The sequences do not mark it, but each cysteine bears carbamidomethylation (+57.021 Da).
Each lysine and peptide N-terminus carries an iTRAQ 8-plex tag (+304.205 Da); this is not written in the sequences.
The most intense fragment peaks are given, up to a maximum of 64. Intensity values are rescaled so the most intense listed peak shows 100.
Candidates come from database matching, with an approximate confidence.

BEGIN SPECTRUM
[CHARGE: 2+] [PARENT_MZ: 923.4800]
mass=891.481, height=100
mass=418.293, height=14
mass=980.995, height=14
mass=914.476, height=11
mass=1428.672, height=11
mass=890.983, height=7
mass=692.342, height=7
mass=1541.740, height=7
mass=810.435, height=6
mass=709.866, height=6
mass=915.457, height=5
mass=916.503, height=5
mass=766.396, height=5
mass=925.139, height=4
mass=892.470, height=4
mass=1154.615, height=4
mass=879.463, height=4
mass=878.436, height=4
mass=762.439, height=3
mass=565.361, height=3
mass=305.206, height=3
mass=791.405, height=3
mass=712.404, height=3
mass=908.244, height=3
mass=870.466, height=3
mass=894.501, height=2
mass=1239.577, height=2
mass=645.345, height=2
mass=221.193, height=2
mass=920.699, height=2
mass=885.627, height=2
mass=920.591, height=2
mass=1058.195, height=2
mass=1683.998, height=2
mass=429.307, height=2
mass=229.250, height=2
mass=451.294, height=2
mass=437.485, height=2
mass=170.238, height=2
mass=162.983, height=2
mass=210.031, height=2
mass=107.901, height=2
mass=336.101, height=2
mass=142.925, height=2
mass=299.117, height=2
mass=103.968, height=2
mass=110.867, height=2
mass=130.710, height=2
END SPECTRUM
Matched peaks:
418.293: b1
565.361: b2
692.342: y6
712.404: b3
791.405: y7
870.466: b5
891.481: parent-64^2+
914.476: parent-18^2+
1154.615: b8
1428.672: y13
Plausible peptides:
  IFM(ox)SANAVGGFQQR (prob. 0.90)
Mods: oxidation on M3
Theoretical neutral mass: 1844.9510 Da
Precursor error: -3.0 ppm
Intensity explained: 56%
Protein match: Elongation factor 1-gamma (PHATRDRAFT_26176, B7FUD3)
Residues whose order the peaks leave open: S4-A5, N6-A7, G9-R14

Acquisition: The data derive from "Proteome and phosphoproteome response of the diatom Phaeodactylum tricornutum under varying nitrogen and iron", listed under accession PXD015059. Sample: Phaeodactylum tricornutum. Experimental condition: material: cells. Cleaved with trypsin. MS/MS acquired on LTQ Orbitrap Velos.